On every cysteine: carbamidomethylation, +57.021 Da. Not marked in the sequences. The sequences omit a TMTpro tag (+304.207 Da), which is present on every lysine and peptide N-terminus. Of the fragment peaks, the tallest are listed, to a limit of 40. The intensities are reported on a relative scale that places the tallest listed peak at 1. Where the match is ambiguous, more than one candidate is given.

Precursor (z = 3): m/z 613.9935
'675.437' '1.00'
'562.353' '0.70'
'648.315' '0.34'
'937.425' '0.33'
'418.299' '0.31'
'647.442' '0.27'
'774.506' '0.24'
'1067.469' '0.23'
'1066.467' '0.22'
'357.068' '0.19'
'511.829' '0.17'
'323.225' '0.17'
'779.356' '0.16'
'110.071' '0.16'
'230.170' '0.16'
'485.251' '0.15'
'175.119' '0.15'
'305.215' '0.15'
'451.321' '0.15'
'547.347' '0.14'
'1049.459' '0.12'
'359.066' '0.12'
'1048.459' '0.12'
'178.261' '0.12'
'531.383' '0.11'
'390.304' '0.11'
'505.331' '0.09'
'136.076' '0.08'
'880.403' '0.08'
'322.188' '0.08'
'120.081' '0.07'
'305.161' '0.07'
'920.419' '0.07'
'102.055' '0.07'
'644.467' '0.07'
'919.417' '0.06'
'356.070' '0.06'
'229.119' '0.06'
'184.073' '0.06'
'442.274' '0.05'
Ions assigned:
675.437	b4
562.353	b3
648.315	y4
937.425	y7
418.299	b1
647.442	a4
774.506	b5
1067.469	y8 iso1
1066.467	y8
779.356	y5
485.251	y3
175.119	y1
305.215	intact tag
1049.459	y8-H2O iso1
1048.459	y8-H2O
390.304	a1
505.331	b2
136.076	imm(Y)
880.403	y6
322.188	y2
120.081	imm(F)
305.161	y2-NH3
920.419	y7-H2O iso1
102.055	imm(E)
919.417	y7-H2O
229.119	internal VE
Peptide call: ISGLVEGTMYYFR
Estimated probability: 99%
Mods: only the fixed ones | Monoisotopic mass: 1838.9561 Da | Mass error: +1.4 ppm | Bond coverage: 12 of 12 | Protein's organism: Mus musculus | Measured neutral mass: 1838.959 Da | Stretches of unproven order: none

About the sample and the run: The origin of the sample is Mus musculus. Conditions of this sample: material: heart. The sample was digested using trypsin. Fragment spectra were generated by HCD and measured on Orbitrap Fusion Lumos.